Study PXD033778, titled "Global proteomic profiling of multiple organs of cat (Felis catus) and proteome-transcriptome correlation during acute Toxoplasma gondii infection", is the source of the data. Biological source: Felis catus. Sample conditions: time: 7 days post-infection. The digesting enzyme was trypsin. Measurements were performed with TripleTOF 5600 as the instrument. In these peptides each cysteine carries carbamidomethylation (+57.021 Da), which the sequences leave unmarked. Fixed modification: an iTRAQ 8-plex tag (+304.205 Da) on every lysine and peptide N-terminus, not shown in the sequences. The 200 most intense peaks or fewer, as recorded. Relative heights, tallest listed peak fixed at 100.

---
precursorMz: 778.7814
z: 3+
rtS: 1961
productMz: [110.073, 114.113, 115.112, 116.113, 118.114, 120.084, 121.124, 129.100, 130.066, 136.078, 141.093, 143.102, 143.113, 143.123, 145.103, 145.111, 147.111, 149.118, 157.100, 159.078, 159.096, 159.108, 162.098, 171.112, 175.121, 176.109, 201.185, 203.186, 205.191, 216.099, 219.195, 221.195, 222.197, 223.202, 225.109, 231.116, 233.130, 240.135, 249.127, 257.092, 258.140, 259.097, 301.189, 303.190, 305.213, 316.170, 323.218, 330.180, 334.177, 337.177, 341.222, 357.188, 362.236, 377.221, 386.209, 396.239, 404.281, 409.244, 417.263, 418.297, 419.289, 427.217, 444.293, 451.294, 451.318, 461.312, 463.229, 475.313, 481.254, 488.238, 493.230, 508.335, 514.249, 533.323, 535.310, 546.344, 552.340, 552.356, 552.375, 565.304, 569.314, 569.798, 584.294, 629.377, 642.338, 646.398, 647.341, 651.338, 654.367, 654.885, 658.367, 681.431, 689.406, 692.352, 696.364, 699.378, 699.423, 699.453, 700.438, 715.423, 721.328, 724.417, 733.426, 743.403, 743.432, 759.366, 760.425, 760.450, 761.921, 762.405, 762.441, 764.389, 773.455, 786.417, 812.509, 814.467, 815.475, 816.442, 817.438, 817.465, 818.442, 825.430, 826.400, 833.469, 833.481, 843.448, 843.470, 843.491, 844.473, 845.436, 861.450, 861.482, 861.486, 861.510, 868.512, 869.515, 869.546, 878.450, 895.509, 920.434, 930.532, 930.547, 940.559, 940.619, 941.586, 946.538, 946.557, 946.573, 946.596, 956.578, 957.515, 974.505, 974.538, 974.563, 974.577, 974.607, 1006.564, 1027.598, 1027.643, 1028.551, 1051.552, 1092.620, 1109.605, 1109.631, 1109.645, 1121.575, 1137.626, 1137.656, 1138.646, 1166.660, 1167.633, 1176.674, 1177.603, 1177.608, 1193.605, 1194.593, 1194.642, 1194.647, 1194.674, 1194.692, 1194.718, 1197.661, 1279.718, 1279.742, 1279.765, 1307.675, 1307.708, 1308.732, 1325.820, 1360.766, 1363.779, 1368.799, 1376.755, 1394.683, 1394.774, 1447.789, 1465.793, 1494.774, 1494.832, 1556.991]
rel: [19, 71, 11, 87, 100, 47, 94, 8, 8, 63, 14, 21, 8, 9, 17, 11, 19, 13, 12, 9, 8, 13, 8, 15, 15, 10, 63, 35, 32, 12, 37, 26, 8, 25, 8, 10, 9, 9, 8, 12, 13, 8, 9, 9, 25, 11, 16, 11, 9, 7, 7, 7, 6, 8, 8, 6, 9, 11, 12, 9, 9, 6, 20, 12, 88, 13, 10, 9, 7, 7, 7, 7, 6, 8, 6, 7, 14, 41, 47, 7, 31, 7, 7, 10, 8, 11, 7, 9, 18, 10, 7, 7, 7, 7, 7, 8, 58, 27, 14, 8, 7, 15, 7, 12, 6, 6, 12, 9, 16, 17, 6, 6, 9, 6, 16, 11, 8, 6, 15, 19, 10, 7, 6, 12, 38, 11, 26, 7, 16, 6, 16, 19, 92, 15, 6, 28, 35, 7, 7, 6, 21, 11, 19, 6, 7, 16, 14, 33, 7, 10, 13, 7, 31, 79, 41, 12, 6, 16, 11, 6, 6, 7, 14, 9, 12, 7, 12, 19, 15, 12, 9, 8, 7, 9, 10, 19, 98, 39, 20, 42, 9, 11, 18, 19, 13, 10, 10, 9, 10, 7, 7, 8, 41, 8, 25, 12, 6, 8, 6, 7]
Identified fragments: 118.114 (tag reporter); 451.318 (y1); 116.113 (tag reporter); 974.563 (b6); 114.113 (tag reporter); 136.078 (Y immonium); 699.423 (y3); 552.375 (y2); 1376.755 (b10-H2O); 1194.647 (b8); 833.481 (a5); 869.546 (y5); 946.573 (a6); 569.314 (b7²⁺); 843.470 (b5-H2O); 305.213 (tag ion); 1394.774 (b10); 1279.742 (a9); 861.482 (b5); 940.559 (y6); 654.367 (b9²⁺); 812.509 (y4); 1027.598 (y7); 761.921 (b12²⁺); 844.473 (b5-H2O isotope); 461.312 (b1); 216.099 (internal SAG); 1447.789 (b11-H2O); 1166.660 (a8); 743.403 (b4-NH3); 760.425 (b4); 1137.626 (b7); 646.398 (b3); 115.112 (tag reporter); 629.377 (b3-NH3); 1307.708 (b9); 1177.608 (b8-NH3); 1109.631 (a7); 681.431 (y3-H2O); 1360.766 (y10); 1465.793 (b11)
Best candidate: RANNTLYGLSAGIFTK [high]
Share of listed intensity explained: 35%
Cleavages seen: 14 of 15
Protein's organism: Felis catus